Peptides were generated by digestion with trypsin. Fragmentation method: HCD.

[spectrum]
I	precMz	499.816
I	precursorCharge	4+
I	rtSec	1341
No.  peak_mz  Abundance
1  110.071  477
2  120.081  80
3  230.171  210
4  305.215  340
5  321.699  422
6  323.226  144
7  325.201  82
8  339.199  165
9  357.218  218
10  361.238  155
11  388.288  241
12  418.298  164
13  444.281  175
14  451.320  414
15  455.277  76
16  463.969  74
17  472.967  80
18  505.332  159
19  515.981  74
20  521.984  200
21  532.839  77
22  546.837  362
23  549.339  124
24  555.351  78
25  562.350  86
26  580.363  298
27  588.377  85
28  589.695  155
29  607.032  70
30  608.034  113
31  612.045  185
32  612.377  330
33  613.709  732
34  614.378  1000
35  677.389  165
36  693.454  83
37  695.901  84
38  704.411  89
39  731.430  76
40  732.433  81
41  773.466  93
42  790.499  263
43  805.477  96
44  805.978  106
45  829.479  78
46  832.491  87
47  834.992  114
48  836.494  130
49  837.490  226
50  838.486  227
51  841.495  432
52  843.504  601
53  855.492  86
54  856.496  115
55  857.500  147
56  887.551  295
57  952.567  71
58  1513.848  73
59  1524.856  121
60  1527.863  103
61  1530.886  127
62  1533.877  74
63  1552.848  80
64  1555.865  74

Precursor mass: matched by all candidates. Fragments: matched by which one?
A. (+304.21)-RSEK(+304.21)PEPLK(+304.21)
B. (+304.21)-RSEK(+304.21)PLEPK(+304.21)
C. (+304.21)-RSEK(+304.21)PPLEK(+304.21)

Choice C, (+304.21)-RSEK(+304.21)PPLEK(+304.21).

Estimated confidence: 99%
Annotated peaks: [(305.22, "cleaved tag"), (339.20, "b3++"), (444.28, "y5++"), (451.32, "y1"), (472.97, "b7+++"), (515.98, "b8+++"), (546.84, "b4-NH3++"), (555.35, "b4++"), (562.35, "y2-H2O"), (580.36, "y2"), (677.39, "b3"), (693.45, "y3"), (773.47, "b8++"), (790.50, "y4"), (887.55, "y5")]